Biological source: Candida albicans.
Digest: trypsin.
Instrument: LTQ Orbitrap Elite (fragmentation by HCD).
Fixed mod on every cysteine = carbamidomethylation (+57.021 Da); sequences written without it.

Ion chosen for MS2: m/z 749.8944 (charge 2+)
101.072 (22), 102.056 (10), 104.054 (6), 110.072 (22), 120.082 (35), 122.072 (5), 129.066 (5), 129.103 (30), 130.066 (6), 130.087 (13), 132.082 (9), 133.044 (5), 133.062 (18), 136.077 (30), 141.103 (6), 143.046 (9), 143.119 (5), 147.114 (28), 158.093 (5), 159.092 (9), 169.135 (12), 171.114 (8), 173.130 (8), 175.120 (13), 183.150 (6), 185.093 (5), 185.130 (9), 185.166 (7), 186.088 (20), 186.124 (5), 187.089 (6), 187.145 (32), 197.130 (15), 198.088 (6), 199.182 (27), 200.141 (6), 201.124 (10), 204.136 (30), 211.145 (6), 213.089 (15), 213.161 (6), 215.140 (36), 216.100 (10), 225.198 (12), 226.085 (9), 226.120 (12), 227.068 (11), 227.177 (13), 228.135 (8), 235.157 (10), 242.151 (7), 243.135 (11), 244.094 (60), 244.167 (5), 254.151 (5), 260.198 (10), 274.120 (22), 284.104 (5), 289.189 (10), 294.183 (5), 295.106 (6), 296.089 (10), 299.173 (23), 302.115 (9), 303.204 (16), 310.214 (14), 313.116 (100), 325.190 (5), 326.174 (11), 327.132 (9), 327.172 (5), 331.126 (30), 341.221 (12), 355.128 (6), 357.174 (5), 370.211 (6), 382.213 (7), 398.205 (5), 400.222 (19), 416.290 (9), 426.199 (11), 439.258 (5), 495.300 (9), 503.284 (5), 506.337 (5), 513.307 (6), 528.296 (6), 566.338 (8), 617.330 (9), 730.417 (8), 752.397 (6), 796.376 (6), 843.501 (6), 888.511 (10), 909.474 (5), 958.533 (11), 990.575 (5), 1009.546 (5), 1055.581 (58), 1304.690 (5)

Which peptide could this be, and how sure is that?
DQSIPDIINENIK (prob. 99%)

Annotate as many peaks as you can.
101.07 [Imm-Q], 102.06 [Imm-E], 129.10 [y1-H2O], 130.09 [y1-NH3], 147.11 [y1], 216.10 [a2], 226.09 [b2-H2O], 227.07 [b2-NH3], 244.09 [b2], 260.20 [y2], 313.12 [b3-H2O], 326.17 [int(IPD)], 331.13 [b3], 341.22 [int(IIN)], 426.20 [b4-H2O], 439.26 [int(IPDI)], 503.28 [y4], 528.30 [y9^2+], 617.33 [y5], 730.42 [y6], 843.50 [y7], 958.53 [y8], 1055.58 [y9]

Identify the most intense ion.
That's b3-H2O at m/z 313.116, in other words the first 3 residues (DQS), charge 1+ after loss of water.

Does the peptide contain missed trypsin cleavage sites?
None present.

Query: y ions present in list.
y1, y2, y4, y5, y6, y7, y8 and y9.